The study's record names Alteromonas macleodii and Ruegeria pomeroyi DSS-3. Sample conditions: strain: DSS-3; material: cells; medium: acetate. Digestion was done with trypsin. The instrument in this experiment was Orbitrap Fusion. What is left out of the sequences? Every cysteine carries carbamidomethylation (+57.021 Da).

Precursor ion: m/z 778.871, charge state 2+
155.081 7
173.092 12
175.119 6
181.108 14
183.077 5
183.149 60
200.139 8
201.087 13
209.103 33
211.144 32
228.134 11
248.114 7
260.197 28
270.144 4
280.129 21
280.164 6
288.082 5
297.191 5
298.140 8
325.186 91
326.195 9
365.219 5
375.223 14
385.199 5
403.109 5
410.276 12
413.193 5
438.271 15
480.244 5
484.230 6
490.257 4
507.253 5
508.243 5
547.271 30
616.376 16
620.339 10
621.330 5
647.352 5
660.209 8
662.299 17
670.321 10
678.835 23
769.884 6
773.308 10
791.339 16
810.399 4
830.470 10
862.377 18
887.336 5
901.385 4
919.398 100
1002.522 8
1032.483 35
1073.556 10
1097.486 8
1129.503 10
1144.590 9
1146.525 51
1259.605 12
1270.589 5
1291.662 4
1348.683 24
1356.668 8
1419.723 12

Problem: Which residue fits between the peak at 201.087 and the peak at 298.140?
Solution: Observed 97.053, residue mass 97.053, matched to proline (P).

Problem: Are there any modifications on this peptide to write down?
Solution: Nope.

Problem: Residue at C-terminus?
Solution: Lysine, written K.

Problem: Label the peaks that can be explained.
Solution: 260.20 y2+, 375.22 y3+, 547.27 y5+, 662.30 y6+, 791.34 y7+, 862.38 y8+, 919.40 y9+, 1032.48 y10+, 1146.53 y11+, 1259.61 y12+, 1356.67 y13+, 678.84 y13++, 201.09 b2+, 298.14 b3+, 901.39 y9-H2O+, 1129.50 y11-NH3+, 670.32 y13-NH3++, 183.08 b2-H2O+, 280.13 b3-H2O+, 507.25 b5-H2O+, 508.24 b5-NH3+, 620.34 b6-H2O+, 173.09 a2+, 270.14 a3+, 183.15 internal-PL-CO, 200.14 internal-LN-CO, 211.14 internal-PL, 228.13 internal-LN, 288.08 internal-DGD, 325.19 internal-PLN, 403.11 internal-DGDD, 438.27 internal-PLNL

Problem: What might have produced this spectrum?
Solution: EAPLNLGAEDGDDLK (prob. 0.99)

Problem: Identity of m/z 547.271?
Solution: Assignment for m/z 547.271: y5+, i.e. the last 5 residues (GDDLK), charge 1+.

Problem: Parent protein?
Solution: DUF2948 domain-containing protein (SPOA0138, Q5LL89, Ruegeria pomeroyi), residues 11 to 25.

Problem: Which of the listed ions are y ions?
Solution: y2, y3, y5, y6, y7, y8, y9, y10, y11, y12 and y13.

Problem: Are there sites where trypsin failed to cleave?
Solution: None.